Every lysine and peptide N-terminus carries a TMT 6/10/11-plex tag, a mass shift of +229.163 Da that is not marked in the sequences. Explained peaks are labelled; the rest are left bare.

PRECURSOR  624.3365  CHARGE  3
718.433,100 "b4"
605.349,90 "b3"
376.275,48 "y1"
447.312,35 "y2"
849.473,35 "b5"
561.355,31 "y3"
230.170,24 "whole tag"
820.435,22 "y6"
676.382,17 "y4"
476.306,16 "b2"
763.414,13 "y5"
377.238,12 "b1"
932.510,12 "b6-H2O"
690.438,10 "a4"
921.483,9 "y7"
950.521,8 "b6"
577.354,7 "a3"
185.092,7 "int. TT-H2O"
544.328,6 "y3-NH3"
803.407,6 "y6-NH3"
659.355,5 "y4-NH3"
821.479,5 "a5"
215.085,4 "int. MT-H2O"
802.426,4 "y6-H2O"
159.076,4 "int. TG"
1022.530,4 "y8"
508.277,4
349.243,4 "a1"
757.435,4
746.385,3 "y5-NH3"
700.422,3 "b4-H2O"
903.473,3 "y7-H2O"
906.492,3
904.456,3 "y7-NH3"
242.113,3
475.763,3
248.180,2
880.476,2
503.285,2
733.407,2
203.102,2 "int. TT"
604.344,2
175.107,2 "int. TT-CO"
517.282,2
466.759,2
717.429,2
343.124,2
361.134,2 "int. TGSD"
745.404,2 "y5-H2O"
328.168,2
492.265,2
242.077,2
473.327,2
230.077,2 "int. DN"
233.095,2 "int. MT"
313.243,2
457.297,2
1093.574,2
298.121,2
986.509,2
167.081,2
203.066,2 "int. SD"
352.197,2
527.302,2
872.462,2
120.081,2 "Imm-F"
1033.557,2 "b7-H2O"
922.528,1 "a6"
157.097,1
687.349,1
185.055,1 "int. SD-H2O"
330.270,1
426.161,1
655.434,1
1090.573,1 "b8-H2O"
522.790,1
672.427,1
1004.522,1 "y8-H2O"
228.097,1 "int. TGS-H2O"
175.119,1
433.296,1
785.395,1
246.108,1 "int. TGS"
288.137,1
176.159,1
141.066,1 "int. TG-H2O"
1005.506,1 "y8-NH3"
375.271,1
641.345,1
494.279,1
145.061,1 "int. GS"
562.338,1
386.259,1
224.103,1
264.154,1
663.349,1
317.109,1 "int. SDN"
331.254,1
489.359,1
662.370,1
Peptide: FVELMTTGSDNAK
ID confidence: almost certain
Other contenders: none
Backbone bonds with an ion: 12 of 12
From protein: Tetraspanin (Tsp42Ee, Q8SY17)
Protein's organism: Drosophila melanogaster
Neutral mass: 1869.988 Da

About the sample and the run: Sample species: Drosophila melanogaster. Experimental condition: run type: fraction series; strain: w1118; material: thorax (skeletal muscle), male; mixed conditions: age 1 week and 8 weeks; fraction: 2. The peptides result from digestion with trypsin. The instrument in this experiment was Orbitrap Fusion; ions were fragmented by HCD.